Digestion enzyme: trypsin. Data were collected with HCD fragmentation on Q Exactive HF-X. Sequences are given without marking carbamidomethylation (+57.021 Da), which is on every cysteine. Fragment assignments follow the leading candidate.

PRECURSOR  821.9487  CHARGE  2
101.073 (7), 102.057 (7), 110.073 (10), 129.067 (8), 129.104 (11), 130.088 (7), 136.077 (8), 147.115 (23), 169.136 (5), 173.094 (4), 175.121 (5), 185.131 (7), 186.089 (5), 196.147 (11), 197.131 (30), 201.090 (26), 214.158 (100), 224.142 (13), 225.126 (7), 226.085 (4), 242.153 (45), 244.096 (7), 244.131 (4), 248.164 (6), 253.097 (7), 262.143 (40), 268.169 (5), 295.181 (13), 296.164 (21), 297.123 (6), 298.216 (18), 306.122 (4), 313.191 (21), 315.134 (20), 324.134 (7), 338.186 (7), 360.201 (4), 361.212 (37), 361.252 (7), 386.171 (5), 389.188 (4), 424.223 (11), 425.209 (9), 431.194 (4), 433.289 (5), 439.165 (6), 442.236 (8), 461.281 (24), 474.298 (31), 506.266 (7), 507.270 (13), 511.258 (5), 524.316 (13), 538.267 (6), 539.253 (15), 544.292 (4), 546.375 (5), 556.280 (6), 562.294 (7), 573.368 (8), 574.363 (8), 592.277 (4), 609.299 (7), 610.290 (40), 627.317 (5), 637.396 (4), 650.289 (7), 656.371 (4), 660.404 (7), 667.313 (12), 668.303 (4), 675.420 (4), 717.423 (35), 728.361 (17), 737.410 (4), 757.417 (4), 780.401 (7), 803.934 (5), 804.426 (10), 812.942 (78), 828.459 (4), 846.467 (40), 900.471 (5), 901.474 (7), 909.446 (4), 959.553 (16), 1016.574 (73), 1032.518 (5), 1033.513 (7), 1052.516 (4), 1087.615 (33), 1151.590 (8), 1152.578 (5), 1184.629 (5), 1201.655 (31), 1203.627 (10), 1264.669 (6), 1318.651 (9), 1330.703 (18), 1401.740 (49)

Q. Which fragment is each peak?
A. y1 = 147.115; y2 = 262.143; y3 = 361.212; y4 = 474.298; y5 = 573.368; y6 = 660.404; y7 = 717.423; y8 = 846.467; y9 = 959.553; y10 = 1016.574; y11 = 1087.615; y12 = 1201.655; y13 = 1330.703; y14 = 1401.740; b2 = 242.153; b3 = 313.191; b4 = 442.236; b5 = 556.280; b6 = 627.317; y1-H2O = 129.104; y1-NH3 = 130.088; y2-H2O = 244.131; y8-H2O = 828.459; y12-NH3 = 1184.629; b2-H2O = 224.142; b2-NH3 = 225.126; b3-H2O = 295.181; b3-NH3 = 296.164; b4-H2O = 424.223; b4-NH3 = 425.209; b5-H2O = 538.267; b5-NH3 = 539.253; b6-NH3 = 610.290; b7-NH3 = 667.313; b8-NH3 = 780.401; b9-NH3 = 909.446; b11-H2O = 1052.516; b12-H2O = 1151.590; b12-NH3 = 1152.578; b13-H2O = 1264.669; a1 = 101.073; a2 = 214.158; prec-H2O^2 = 812.942; internal-AG = 129.067; internal-AE-CO = 173.094; internal-IA = 185.131; internal-NA = 186.089; internal-AE = 201.090; internal-EN-H2O = 226.085; internal-EN = 244.096; internal-AEN-H2O = 297.123; internal-AEN = 315.134; internal-AENA = 386.171; E immonium = 102.057

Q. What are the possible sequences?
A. QIAENAGLEGSVIVDK (secure, 99%)
Likely also present: GEHDGLMYYTIGQR/2 at m/z 820.39, with y1 = 175.121; b3 = 324.134; y3 = 360.201; b4 = 439.165; y7 = 900.471